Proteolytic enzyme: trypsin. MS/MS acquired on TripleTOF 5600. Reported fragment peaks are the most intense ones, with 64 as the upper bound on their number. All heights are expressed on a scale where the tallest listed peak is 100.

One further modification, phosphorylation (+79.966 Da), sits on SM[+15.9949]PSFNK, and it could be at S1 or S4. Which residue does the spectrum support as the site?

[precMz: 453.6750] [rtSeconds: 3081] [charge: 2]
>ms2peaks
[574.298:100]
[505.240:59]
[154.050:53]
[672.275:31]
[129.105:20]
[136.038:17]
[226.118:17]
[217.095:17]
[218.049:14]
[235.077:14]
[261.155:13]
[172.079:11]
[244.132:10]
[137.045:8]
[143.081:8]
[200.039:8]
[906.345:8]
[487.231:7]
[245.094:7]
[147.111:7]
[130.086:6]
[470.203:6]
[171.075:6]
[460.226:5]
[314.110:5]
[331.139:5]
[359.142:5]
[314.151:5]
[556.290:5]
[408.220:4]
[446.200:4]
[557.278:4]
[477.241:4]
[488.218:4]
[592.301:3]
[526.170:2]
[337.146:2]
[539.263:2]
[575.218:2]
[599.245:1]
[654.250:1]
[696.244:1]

The modified residue is S4: SM[+15.9949]PS[+79.9663]FNK. Localization to S4 is in line with b(2) at 235.077, y(4) at 575.218 and y(5) at 672.275; localization to S1 is not.

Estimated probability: 99%
Annotated peaks: y(5)-H3PO4 574.298 | y(5) 672.275 | b(2) 235.077 | y(2) 261.155 | y(2)-NH3 244.132 | y(1) 147.111 | y(1)-NH3 130.086 | b(2)-CH4SO 171.075 | y(3) 408.220 | y(4)-H3PO4 477.241 | internal-PS[+79.9663]FN 526.170 | y(4) 575.218